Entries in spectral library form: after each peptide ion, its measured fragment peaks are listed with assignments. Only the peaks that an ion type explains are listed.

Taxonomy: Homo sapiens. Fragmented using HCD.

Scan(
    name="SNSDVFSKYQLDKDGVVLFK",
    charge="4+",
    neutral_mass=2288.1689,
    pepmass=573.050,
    peak_list=[(101.071, 7.1, "imm Q"), (120.081, 96.7, "imm F"), (129.102, 100.0, "y1-H2O"), (130.086, 22.7, "y1-NH3"), (136.076, 33.7, "imm Y"), (147.113, 27.6, "y1"), (174.087, 5.4, "a2"), (185.055, 15.6, "b2-NH3"), (185.164, 8.7, "internal VL-CO"), (201.123, 7.5, "internal LD-CO"), (202.082, 21.9, "b2"), (203.066, 10.0, "internal SD"), (213.159, 7.2, "internal VL"), (216.134, 11.4, "internal SK"), (229.118, 5.0, "internal LD"), (244.129, 7.5, "internal DK"), (272.087, 5.9, "b3-NH3"), (272.123, 5.7, "internal DGV"), (292.129, 6.4, "internal YQ"), (294.181, 27.9, "y2"), (387.112, 15.1, "b4-NH3"), (407.265, 11.9, "y3"), (506.335, 9.8, "y4"), (622.845, 5.4, "y11-NH3^2+"), (662.427, 9.3, "y6"), (777.447, 12.7, "y7"), (820.449, 10.4, "y14^2+"), (893.986, 6.4, "y15^2+"), (1020.563, 5.7, "y9"), (1133.647, 7.2, "y10")]
)
Posterior probability: 0.99

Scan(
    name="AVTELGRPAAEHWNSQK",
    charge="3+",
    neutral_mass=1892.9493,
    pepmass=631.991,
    peak_list=[(110.071, 6.9, "imm H"), (129.102, 9.3, "y1-H2O"), (130.086, 4.4, "y1-NH3"), (143.118, 100.0, "a2"), (147.113, 7.7, "y1"), (159.092, 2.2, "imm W"), (171.113, 33.4, "b2"), (173.128, 2.0, "internal VT-CO"), (201.123, 2.6, "internal VT"), (203.103, 6.7, "internal TE-CO"), (213.087, 1.7, "internal TE-H2O"), (231.098, 9.7, "internal TE"), (240.134, 2.2, "internal PAA"), (254.150, 4.5, "b3-H2O"), (257.161, 1.6, "y2-H2O"), (258.145, 3.0, "y2-NH3"), (272.161, 8.1, "b3"), (275.172, 2.9, "y2"), (362.204, 7.4, "y3"), (383.193, 4.5, "b4-H2O"), (400.196, 4.0, "y6^2+"), (459.220, 1.6, "y4-NH3"), (476.247, 9.0, "y4"), (575.289, 7.9, "y15^3+"), (608.312, 1.8, "b12-NH3^2+"), (625.988, 2.2, "p-H2O^3+"), (662.327, 13.3, "y5"), (681.833, 3.9, "y12-H2O^2+"), (682.333, 4.8, "y12-NH3^2+"), (690.843, 17.4, "y12^2+"), (738.875, 2.9, "y13-NH3^2+"), (747.385, 22.8, "y13^2+"), (799.387, 7.4, "y6"), (802.901, 3.4, "y14-H2O^2+"), (811.907, 16.8, "y14^2+"), (853.426, 5.9, "y15-H2O^2+"), (853.922, 10.0, "y15-NH3^2+"), (862.431, 72.9, "y15^2+"), (911.967, 2.7, "y16^2+"), (928.429, 1.7, "y7"), (1095.582, 4.2, "b11"), (1167.557, 3.6, "y10")]
)
Posterior probability: 0.99

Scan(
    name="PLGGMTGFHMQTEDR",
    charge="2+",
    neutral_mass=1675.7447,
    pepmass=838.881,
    peak_list=[(110.071, 20.9, "imm H"), (158.093, 9.7, "y1-NH3"), (175.119, 28.9, "y1"), (183.150, 60.2, "a2"), (211.143, 12.4, "b2"), (268.167, 17.6, "b3"), (290.145, 25.5, "y2"), (520.238, 14.4, "y4"), (611.266, 16.7, "y10^2+"), (733.811, 79.0, "y13^2+"), (734.318, 100.0, "y13^2+ isotope"), (779.337, 51.6, "y6"), (916.398, 60.7, "y7"), (1063.457, 20.4, "y8"), (1120.497, 51.7, "y9"), (1221.534, 53.0, "y10"), (1466.622, 52.9, "y13")]
)
Posterior probability: 0.99

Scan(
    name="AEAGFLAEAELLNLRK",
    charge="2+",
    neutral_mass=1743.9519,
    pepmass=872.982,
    peak_list=[(120.081, 20.5, "imm F"), (129.102, 15.8, "y1-H2O"), (147.113, 5.6, "y1"), (173.092, 8.4, "a2"), (201.087, 23.8, "b2"), (205.098, 4.3, "internal GF"), (272.124, 9.3, "b3"), (276.134, 15.3, "internal AGF"), (303.214, 4.5, "y2"), (318.181, 6.3, "internal GFL"), (329.146, 10.1, "b4"), (389.218, 6.9, "internal AGFL"), (405.175, 5.5, "internal EAGF"), (416.299, 4.6, "y3"), (448.218, 17.5, "a5"), (476.214, 13.9, "b5"), (530.341, 17.1, "y4"), (561.304, 9.5, "a6"), (571.286, 5.7, "b6-H2O"), (578.840, 4.8, "y10^2+"), (589.298, 11.2, "b6"), (635.382, 5.2, "y11^2+"), (643.426, 13.1, "y5"), (660.334, 6.8, "b7"), (737.425, 6.2, "y13^2+"), (756.508, 20.0, "y6"), (772.942, 14.1, "y14^2+"), (789.374, 5.6, "b8"), (885.551, 23.8, "y7"), (956.588, 44.8, "y8"), (1085.630, 54.5, "y9"), (1139.634, 6.8, "y10-NH3"), (1156.667, 100.0, "y10"), (1269.751, 55.0, "y11"), (1416.811, 9.2, "y12"), (1473.848, 10.1, "y13"), (1544.878, 8.6, "y14")]
)
Posterior probability: 0.99

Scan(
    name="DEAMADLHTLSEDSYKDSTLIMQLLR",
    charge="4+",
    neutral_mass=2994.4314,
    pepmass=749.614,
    peak_list=[(217.082, 85.4, "a2"), (242.149, 5.0, "internal QL"), (245.077, 100.0, "b2"), (288.202, 6.9, "y2"), (316.114, 40.7, "b3"), (330.695, 4.2, "y5^2+"), (401.287, 10.0, "y3"), (529.345, 33.4, "y4"), (659.375, 7.5, "y11^2+"), (660.387, 68.0, "y5"), (773.470, 31.4, "y6"), (850.432, 17.1, "y22^3+"), (886.550, 23.9, "y7"), (894.124, 23.7, "y23^3+"), (917.797, 19.4, "y24^3+"), (987.607, 7.4, "y8"), (1057.051, 31.2, "y18^2+"), (1074.642, 9.7, "y9"), (1103.002, 6.8, "b20-H2O^2+"), (1125.567, 22.9, "y19^2+"), (1184.515, 7.5, "b11"), (1189.667, 34.8, "y10")]
)
Posterior probability: 0.99